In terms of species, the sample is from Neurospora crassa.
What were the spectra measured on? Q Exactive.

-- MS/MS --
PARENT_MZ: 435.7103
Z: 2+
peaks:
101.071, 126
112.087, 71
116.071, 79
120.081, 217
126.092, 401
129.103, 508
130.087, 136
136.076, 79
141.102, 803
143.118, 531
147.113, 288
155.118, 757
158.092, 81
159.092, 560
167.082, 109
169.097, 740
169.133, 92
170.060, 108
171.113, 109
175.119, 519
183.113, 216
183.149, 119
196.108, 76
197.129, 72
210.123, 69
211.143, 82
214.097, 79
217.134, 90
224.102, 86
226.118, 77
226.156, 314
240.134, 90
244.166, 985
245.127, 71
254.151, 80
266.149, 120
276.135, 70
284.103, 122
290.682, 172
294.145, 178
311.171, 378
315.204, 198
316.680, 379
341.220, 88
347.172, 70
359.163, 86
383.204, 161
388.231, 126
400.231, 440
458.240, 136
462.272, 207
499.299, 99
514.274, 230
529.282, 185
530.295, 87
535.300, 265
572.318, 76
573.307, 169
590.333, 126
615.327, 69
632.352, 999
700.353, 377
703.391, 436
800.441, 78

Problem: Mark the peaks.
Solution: y1 +K 147.113; y2 +P 244.166; y3 +A 315.204; y4 +F 462.272; y5 +Q 590.333; y1-H2O 129.103; y1-NH3 130.087; y2-H2O 226.156; y5-NH3 573.307; b2-H3PO4 183.113; b3-H3PO4 311.171; b4-H3PO4 458.240; b5-H3PO4 529.282; QFA internal 347.172; Imm-Q 101.071; Imm-F 120.081; b5-H3PO4+i 530.295

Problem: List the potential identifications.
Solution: S(+79.97)LQFAPK [confident, 99%]

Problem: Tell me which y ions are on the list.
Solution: y1, y2, y3, y4 and y5.

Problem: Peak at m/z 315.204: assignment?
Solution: That peak, m/z 315.204, is y3: the last 3 residues (APK), charge 1+.

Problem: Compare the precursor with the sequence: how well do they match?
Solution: The m/z calculates to 435.7097, so the error is +1.4 ppm.